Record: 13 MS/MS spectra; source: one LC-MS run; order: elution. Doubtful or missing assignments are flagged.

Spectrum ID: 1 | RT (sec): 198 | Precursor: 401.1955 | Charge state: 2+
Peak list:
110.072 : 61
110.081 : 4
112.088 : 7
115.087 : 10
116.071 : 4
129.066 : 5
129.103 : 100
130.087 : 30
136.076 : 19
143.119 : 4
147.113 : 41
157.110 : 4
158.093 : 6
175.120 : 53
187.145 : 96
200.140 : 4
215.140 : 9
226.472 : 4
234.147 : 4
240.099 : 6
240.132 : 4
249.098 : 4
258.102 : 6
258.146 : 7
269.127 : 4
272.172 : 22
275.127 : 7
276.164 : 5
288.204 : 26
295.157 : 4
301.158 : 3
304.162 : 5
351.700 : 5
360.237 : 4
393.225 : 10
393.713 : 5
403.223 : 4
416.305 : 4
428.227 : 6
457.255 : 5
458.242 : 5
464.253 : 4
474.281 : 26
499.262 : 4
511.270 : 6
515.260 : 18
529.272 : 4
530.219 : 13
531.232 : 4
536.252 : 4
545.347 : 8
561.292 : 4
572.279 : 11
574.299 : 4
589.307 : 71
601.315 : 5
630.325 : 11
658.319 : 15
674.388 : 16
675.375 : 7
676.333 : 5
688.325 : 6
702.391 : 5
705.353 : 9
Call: GNATADPR (prob. 25%)
Annotated peaks:
- y1, 175.120
- y2, 272.172
- y4, 458.242
- y6, 630.325
- b6, 530.219
- y1-H2O, 157.110
- y1-NH3, 158.093
- Imm-R-NH3, 112.088

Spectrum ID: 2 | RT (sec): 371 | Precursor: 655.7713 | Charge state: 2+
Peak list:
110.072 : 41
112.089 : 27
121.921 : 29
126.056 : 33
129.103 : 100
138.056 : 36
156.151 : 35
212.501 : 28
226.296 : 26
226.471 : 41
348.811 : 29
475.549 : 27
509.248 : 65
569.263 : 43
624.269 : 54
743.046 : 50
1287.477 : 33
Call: not identified

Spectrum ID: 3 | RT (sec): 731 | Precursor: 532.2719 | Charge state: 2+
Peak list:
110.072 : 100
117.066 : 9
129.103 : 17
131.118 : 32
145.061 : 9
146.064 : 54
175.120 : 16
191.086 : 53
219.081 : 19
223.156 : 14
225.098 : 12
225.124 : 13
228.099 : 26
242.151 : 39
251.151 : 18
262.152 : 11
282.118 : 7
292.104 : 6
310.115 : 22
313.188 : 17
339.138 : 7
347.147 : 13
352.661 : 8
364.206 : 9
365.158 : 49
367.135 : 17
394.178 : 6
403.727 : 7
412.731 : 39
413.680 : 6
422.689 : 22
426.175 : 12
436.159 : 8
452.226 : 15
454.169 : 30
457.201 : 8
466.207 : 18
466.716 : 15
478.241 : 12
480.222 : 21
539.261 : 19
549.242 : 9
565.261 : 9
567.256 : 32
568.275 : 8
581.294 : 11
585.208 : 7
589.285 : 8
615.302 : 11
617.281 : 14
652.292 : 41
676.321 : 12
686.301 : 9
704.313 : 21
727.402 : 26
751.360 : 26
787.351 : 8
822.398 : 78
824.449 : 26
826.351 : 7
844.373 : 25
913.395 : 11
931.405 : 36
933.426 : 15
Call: LQAVSSSESR (prob. 95%)
Annotated peaks:
- y1, 175.120
- y2, 262.152
- y5, 565.261
- y6, 652.292
- y7, 751.360
- y8, 822.398
- b2, 242.151
- b3, 313.188
- y9-NH3, 933.426
- b2-NH3, 225.124

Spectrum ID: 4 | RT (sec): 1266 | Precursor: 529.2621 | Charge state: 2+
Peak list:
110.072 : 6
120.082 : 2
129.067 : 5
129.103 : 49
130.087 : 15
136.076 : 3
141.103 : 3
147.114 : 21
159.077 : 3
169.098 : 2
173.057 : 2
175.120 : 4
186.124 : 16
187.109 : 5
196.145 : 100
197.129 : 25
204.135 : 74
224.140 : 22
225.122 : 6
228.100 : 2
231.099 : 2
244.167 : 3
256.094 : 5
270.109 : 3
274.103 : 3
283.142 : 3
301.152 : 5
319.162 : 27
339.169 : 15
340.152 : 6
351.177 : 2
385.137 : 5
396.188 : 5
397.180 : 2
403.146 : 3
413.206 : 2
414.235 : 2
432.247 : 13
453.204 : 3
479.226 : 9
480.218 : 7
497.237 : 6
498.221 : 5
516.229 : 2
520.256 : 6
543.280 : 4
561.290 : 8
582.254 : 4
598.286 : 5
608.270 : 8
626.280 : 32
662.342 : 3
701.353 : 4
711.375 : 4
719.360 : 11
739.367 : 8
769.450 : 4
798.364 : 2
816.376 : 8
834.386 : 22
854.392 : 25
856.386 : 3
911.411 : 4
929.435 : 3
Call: QLDGPDIDGK (prob. 55%); QLDGPDDIGK (prob. 20%)
The order of two neighbouring residues is in doubt.
Annotated peaks, taking the likeliest candidate:
- y1, 147.114
- y2, 204.135
- y3, 319.162
- y4, 432.247
- y7, 701.353
- y7(2+), 351.177
- y8, 816.376
- b6, 626.280
- b7, 739.367
- b8, 854.392
- b9, 911.411
- y1-H2O, 129.103
- y1-NH3, 130.087
- y2-H2O, 186.124
- y2-NH3, 187.109
- y3-H2O, 301.152
- y4-H2O, 414.235
- y8-H2O, 798.364
- b2-H2O, 224.140
- b2-NH3, 225.122
- b3-H2O, 339.169
- b3-NH3, 340.152
- b4-H2O, 396.188
- b6-H2O, 608.270
- a6, 598.286
- a7, 711.375
- prec-H2O(2+), 520.256
- DG internal, 173.057
- DGP internal, 270.109
- DGPD internal, 385.137
- PDIDG internal, 498.221

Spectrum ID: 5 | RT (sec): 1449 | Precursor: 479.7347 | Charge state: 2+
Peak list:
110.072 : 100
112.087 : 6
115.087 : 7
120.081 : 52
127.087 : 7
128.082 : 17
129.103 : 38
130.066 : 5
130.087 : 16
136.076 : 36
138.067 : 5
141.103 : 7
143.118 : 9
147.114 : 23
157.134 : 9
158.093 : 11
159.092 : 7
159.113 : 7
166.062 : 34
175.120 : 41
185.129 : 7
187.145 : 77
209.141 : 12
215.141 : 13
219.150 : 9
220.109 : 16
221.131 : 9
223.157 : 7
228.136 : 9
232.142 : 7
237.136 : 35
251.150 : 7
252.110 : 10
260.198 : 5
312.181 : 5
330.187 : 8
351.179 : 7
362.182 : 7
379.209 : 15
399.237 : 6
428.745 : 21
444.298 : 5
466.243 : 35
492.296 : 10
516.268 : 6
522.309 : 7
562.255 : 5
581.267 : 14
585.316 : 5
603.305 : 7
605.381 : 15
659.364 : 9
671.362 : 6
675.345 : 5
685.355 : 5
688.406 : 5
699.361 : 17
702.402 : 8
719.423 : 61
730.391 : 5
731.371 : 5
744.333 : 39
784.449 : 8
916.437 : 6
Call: TLYDYGAR (prob. 75%)
Annotated peaks:
- y1, 175.120
- y4, 466.243
- y5, 581.267
- y6, 744.333
- b2, 215.141
- y1-NH3, 158.093
- a2, 187.145
- Imm-R-NH3, 112.087
- Imm-Y, 136.076

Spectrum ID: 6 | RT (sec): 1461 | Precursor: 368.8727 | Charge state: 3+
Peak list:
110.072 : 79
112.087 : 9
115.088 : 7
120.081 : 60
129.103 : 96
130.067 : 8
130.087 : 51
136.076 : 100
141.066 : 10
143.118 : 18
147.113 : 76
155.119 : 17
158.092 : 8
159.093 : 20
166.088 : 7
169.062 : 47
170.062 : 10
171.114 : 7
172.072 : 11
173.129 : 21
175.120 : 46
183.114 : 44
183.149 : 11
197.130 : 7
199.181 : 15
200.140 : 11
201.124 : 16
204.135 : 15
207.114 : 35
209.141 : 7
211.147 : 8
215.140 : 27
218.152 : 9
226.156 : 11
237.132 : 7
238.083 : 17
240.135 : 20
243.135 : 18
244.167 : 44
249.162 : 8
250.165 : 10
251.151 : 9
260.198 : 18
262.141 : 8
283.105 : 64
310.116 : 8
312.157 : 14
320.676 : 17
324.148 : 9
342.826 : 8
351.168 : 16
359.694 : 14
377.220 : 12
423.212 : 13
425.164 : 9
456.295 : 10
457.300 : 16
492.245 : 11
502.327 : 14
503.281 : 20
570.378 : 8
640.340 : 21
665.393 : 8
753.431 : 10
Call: unknown

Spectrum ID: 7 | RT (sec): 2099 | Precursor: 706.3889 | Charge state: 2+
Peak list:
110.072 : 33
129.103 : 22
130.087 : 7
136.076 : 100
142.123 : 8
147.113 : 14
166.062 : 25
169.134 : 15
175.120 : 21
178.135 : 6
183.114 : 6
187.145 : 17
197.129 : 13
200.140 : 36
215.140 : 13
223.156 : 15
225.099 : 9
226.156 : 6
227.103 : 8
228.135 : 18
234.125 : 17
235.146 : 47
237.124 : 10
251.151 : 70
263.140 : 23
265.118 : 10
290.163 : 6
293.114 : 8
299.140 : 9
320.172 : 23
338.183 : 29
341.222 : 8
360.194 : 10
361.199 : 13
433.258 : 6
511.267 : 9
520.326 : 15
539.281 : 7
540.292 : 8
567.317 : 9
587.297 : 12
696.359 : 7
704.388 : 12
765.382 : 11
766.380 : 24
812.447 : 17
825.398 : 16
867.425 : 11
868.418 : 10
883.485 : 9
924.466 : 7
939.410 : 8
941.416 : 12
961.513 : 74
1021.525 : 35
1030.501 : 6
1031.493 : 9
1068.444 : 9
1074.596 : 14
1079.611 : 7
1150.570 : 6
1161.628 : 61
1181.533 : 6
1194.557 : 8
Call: LHSLPTQDFVVR (prob. 90%)
Annotated peaks:
- y1, 175.120
- y4, 520.326
- y8, 961.513
- y9, 1074.596
- y10, 1161.628
- b2, 251.151
- b3, 338.183
- b3-H2O, 320.172
- b4-H2O, 433.258
- a2, 223.156
- Imm-H, 110.072

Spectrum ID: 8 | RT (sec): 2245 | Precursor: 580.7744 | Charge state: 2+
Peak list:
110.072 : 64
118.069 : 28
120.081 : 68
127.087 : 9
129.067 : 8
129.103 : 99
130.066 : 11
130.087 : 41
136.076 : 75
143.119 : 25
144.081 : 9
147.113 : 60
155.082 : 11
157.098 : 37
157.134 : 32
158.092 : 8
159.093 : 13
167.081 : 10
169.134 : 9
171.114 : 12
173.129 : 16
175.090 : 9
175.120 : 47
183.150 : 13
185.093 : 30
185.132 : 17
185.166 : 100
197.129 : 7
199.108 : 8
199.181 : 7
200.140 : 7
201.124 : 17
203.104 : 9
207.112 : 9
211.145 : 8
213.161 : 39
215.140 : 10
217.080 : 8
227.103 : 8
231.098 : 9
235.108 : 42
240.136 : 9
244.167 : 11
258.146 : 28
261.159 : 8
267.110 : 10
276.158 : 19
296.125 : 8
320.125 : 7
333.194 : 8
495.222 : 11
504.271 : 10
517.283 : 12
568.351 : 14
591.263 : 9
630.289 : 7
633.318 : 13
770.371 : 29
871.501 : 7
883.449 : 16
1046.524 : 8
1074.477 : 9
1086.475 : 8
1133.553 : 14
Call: no confident match

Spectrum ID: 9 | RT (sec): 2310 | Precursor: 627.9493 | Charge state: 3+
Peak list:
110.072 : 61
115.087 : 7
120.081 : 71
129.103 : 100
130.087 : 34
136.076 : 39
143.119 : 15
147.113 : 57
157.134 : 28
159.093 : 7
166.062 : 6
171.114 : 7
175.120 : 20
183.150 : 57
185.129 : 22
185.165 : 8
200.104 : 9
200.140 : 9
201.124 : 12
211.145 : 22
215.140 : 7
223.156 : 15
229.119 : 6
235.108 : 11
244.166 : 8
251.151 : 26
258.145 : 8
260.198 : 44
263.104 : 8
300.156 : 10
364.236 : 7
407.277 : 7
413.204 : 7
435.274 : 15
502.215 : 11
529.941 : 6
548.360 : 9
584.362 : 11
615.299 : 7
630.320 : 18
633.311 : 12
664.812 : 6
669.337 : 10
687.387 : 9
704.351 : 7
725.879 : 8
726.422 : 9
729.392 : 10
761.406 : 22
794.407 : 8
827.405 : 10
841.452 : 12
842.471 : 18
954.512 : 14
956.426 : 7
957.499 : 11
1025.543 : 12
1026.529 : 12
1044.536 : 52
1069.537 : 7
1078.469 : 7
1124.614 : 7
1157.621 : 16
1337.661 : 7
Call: unknown

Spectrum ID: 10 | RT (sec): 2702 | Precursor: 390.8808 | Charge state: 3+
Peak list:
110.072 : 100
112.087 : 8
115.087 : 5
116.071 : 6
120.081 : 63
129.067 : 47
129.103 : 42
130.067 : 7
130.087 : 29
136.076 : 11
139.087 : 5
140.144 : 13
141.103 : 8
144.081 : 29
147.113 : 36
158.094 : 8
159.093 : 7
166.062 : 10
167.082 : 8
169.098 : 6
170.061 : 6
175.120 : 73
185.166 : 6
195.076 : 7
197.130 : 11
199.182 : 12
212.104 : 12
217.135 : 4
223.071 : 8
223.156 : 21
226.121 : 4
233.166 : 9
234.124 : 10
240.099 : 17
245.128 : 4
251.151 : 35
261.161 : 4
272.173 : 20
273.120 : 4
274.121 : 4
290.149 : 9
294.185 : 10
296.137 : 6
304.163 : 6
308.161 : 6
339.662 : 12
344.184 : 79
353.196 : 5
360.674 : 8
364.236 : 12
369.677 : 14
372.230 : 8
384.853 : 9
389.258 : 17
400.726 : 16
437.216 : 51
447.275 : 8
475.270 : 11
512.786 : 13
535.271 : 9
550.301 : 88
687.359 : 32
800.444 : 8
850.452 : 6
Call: EQLLHLFDR (prob. 98%)
Annotated peaks:
- y1, 175.120
- y2, 290.149
- y3, 437.216
- y4, 550.301
- y5, 687.359
- y5(2+), 344.184
- y6, 800.444
- y6(2+), 400.726
- y1-NH3, 158.094
- y2-NH3, 273.120
- y8-NH3(2+), 512.786
- b2-H2O, 240.099
- LH-CO internal, 223.156
- LF-CO internal, 233.166
- LH internal, 251.151
- LF internal, 261.161
- LLH internal, 364.236
- Imm-H, 110.072
- Imm-R-NH3, 112.087
- Imm-F, 120.081

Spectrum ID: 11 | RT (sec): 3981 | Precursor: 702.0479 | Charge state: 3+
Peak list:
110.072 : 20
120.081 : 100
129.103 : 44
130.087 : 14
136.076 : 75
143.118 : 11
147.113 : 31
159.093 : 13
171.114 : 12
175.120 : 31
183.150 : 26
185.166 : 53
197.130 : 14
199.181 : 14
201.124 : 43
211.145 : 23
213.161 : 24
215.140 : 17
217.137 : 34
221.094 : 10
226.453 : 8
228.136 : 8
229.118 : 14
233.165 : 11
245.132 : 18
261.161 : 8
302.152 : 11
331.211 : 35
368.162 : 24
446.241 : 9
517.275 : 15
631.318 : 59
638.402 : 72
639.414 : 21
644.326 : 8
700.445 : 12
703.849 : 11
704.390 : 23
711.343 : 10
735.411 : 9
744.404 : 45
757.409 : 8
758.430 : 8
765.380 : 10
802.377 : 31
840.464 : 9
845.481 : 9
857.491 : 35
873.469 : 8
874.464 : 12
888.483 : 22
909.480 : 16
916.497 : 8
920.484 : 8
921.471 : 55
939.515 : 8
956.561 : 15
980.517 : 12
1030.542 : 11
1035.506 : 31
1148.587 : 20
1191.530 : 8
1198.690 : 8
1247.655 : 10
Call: DIYTGDKLEIVILNADGVR (prob. 99%)
Annotated peaks:
- y1, 175.120
- y3, 331.211
- y4, 446.241
- y5, 517.275
- y6, 631.318
- y7, 744.404
- y8, 857.491
- y9, 956.561
- y11, 1198.690
- b2, 229.118
- b9, 1035.506
- b10, 1148.587
- b11, 1247.655
- y8-NH3, 840.464
- a2, 201.124
- Imm-Y, 136.076

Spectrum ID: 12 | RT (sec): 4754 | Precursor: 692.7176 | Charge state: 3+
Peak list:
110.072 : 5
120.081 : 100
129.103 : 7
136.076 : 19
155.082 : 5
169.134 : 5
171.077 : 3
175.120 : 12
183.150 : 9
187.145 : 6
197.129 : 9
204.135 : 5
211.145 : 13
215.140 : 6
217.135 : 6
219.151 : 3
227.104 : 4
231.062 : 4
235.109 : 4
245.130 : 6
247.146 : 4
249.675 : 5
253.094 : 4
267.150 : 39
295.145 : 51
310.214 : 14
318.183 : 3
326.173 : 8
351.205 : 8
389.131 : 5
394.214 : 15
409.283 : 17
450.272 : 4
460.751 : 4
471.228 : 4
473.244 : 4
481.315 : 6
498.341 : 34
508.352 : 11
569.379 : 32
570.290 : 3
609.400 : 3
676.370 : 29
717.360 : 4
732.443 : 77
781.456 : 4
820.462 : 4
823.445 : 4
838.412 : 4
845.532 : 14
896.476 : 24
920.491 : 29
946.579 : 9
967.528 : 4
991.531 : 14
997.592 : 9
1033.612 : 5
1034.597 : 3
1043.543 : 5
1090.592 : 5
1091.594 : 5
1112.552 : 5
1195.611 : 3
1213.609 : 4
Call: VPIVVTGNDFSTLYAPLIR picked at isotope +1 (prob. 90%)
Annotated peaks:
- y1, 175.120
- y4, 498.341
- y4(2+), 249.675
- y5, 569.379
- y6, 732.443
- y7, 845.532
- y8, 946.579
- y9, 1033.612
- b2, 197.129
- b3, 310.214
- b4, 409.283
- b5, 508.352
- b6, 609.400
- y4-NH3, 481.315
- b12-NH3, 1213.609
- a2, 169.134
- PI-CO internal, 183.150
- TL-CO internal, 187.145
- PI internal, 211.145
- TL internal, 215.140
- FS internal, 235.109
- Imm-F, 120.081
- Imm-Y, 136.076

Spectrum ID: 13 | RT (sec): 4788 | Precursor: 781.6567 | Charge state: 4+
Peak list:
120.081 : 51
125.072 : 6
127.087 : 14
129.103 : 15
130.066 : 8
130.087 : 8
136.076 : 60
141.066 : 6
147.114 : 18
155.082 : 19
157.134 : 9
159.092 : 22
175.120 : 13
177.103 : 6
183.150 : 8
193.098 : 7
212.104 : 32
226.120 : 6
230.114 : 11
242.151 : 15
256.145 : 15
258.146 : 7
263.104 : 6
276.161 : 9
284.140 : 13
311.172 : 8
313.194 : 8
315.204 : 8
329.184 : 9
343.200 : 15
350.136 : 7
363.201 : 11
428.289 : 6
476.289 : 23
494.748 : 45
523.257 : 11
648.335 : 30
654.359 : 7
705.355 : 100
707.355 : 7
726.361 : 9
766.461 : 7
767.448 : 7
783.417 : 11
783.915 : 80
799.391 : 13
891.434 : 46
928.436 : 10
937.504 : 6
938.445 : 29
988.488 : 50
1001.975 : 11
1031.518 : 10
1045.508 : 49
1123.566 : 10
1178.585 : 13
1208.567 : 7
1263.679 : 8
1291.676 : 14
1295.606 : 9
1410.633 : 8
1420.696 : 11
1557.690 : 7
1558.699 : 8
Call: no peptide assigned
Seems to contain ions of: GTAILNTIFDSYGPWGGDISTR (3+, m/z 781.06): y1 175.120, b3 230.114, b4 343.200, y3 363.201, y6 648.335, y7 705.355, y8 891.434, y9 988.488, y10 1045.508, y11 1208.567, y12 1295.606, y13 1410.633, y14 1557.690

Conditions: Digestion protease: trypsin. The experiment used HCD for fragmentation.